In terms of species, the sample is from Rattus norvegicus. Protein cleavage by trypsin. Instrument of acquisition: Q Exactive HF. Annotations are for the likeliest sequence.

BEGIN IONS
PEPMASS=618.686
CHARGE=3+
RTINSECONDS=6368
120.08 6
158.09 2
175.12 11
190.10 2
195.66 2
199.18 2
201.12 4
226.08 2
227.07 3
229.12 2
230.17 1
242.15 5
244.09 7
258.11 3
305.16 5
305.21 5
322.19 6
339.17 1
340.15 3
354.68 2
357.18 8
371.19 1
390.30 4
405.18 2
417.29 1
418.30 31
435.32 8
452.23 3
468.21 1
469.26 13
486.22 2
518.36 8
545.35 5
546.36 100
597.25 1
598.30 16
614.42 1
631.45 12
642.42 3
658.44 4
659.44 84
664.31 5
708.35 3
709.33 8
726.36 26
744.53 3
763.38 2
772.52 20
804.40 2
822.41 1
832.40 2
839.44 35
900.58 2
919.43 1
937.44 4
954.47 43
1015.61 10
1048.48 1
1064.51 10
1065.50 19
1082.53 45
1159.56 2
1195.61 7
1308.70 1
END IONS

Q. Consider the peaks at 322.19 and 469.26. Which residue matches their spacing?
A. The two peaks differ by 147.07; this matches phenylalanine (F), residue mass 147.07.

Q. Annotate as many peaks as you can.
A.
y1 +R: 175.12
y2 +F: 322.19
y3 +F: 469.26
y4 +E: 598.30
y5 +Q: 726.36
y6 +L: 839.44
y7 +D: 954.47
y8 +Q: 1082.53
y9 +L: 1195.61
y10 +L: 1308.70
b1 +(+304.21)-L: 418.30
b2 +Q: 546.36
b3 +L: 659.44
b4 +L: 772.52
b5 +Q: 900.58
b6 +D: 1015.61
y1-NH3: 158.09
y2-NH3: 305.16
y3-NH3: 452.23
y5-H2O: 708.35
y5-NH3: 709.33
y5-H2O++: 354.68
y6-NH3: 822.41
y7-NH3: 937.44
y8-H2O: 1064.51
y8-NH3: 1065.50
b3-NH3: 642.42
a1: 390.30
a2: 518.36
a3: 631.45
a4: 744.53
internal DL-CO: 201.12
internal DL: 229.12
internal QL: 242.15
internal QD: 244.09
internal QE: 258.11
internal LQD: 357.18
internal LQE: 371.19
internal QEF: 405.18
internal DLQE: 486.22
immonium F: 120.08
whole tag: 305.21

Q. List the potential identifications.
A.
1. (+304.21)-LQLLQDLQEFFR, 99%

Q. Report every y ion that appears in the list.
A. y1, y2, y3, y4, y5, y6, y7, y8, y9 and y10.

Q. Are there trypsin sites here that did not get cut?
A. Missed sites: 0.